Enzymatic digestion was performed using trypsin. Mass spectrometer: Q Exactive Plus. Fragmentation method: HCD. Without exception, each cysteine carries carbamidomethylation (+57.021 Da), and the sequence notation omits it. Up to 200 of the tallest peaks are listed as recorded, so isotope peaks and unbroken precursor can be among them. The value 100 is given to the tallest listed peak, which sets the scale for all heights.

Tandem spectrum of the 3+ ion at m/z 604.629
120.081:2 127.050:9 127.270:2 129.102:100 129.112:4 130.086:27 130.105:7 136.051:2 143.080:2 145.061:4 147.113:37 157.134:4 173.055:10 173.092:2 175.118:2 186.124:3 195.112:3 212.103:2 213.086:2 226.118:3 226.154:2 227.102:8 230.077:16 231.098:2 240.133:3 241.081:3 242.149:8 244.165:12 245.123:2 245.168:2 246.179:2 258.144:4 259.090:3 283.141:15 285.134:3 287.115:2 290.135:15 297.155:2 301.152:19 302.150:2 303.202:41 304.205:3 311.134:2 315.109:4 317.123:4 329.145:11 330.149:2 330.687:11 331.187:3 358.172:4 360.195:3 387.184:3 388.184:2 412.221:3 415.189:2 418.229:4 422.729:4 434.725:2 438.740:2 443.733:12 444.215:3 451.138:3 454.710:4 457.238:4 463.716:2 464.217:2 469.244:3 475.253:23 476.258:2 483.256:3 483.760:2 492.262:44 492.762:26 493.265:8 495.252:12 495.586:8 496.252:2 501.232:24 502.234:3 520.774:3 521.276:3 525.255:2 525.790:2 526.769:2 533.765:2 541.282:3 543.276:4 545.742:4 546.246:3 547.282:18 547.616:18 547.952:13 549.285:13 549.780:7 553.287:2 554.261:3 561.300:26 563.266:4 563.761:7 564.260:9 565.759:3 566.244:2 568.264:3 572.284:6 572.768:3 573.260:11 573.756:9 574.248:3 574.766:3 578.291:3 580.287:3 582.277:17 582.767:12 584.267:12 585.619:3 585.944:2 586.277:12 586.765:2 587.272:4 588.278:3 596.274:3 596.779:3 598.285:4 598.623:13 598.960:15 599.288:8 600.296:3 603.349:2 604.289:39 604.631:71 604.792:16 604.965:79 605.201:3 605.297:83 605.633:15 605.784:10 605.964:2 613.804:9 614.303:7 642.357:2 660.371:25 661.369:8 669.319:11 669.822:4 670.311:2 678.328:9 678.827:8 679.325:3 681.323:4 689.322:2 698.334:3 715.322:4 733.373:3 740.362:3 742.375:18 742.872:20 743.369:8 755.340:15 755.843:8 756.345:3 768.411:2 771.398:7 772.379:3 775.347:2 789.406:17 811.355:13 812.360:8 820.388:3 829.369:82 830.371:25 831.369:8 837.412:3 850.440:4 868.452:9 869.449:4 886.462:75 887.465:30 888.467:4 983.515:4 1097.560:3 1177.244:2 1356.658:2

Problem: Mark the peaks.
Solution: 129.102 is y1-18, 605.297 is parent^3 M+2, 829.369 is b9, 604.965 is parent^3 M+1, 886.462 is y9, 604.631 is parent^3, 492.262 is y10^2, 303.202 is y3, 147.113 is y1, 887.465 is y9 M+1, 130.086 is y1-17, 492.762 is y10^2 M+1, 830.371 is b9 M+1, 660.371 is y7, 475.253 is y5, 742.872 is y15^2 M+1, 301.152 is a4, 547.616 is y17^3 M+1, 742.375 is y15^2, 547.282 is y17^3, 789.406 is y8, 230.077 is b3, 598.960 is parent-17^3, 755.340 is b16^2, 605.633 is parent^3 M+3, 549.285 is y12^2, 547.952 is y17^3 M+2, 811.355 is b9-18, 598.623 is parent-18^3, 584.267 is PEGKGD internal, 586.277 is b6, 443.733 is y9^2, 330.687 is y7^2, 329.145 is b4, 669.319 is b14^2, 173.055 is b2, 868.452 is y9-18, 678.328 is y14^2, 613.804 is y13^2, 661.369 is y7 M+1, 227.102 is PE internal, 831.369 is b9 M+2, 755.843 is b16^2 M+1, 743.369 is y15^2 M+2, 812.360 is b9-18 M+1, 678.827 is y14^2 M+1, 493.265 is y10^2 M+2, 130.105 is y1-18 M+1, 771.398 is y8-18, 614.303 is y13^2 M+1, 869.449 is y9-18 M+1, 669.822 is b14^2 M+1, 457.238 is b5, 258.144 is KE internal, 418.229 is y4, 715.322 is b7, 454.710 is b10-18^2, 983.515 is y10, 145.061 is a2, 888.467 is y9 M+2, 358.172 is b7^2, 585.619 is y18^3, 186.124 is GK internal, 240.133 is KE-18 internal, 596.779 is b13-18^2 M+1, 756.345 is b16^2 M+2, 304.205 is y3 M+1, 568.264 is b6-18, 259.090 is EE internal, 520.774 is y11^2, 521.276 is y11^2 M+1, 772.379 is y8-17, 285.134 is b6-17^2, 483.256 is y10-18^2, 1097.560 is y12, 412.221 is PEGK internal, 679.325 is y14^2 M+2, 195.112 is PP internal, 596.274 is b13-18^2, 241.081 is EE-18 internal, 733.373 is y15-18^2, 469.244 is PEGKG internal, 331.187 is y7^2 M+1, 415.189 is b9^2, 775.347 is b17-17^2, 330.149 is b4 M+1, 463.716 is b10^2, 212.103 is GGP internal, 434.725 is y9-18^2, 476.258 is y5 M+1, 464.217 is b10^2 M+1, 689.322 is b15-17^2, 311.134 is b4-18, 642.357 is y7-18, 231.098 is EE-28 internal, 246.179 is y2, 483.760 is y10-18^2 M+1

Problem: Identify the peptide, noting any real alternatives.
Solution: {"GDGVKEEGGPPEGKGDGVK": "99%"}